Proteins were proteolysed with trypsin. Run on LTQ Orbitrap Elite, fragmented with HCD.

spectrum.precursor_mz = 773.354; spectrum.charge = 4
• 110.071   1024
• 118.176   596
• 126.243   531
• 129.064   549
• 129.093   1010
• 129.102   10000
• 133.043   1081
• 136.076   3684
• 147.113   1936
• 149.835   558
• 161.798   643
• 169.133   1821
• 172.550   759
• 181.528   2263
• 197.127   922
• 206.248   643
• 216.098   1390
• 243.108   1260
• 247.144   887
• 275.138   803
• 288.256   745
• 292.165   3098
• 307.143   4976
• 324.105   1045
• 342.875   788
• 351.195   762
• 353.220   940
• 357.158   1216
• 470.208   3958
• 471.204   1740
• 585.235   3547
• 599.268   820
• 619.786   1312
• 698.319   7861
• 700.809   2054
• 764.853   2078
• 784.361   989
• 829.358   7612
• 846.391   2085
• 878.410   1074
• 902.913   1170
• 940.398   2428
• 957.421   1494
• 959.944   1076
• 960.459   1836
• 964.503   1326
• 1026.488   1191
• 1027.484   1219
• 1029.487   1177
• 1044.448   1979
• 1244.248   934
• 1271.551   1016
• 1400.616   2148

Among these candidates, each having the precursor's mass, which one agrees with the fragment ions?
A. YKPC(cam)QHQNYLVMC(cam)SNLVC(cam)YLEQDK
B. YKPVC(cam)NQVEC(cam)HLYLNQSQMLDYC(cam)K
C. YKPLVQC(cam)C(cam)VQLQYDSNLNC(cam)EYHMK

Answer: B

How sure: secure
Peaks accounted for:
110.071 → immonium H
129.102 → y1-18
133.043 → immonium C(cam)
136.076 → immonium Y
147.113 → y1
169.133 → internal PV-28
197.127 → internal PV
216.098 → internal QS
243.108 → internal NQ
275.138 → b2-17
292.165 → b2
307.143 → y2
357.158 → internal PVC(cam)
470.208 → y3
471.204 → internal PVC(cam)N
585.235 → y4
698.319 → y5
764.853 → b12^2
829.358 → y6
846.391 → b13^2
902.913 → b14^2
940.398 → y7-17
957.421 → y7
959.944 → b15^2
1044.448 → y8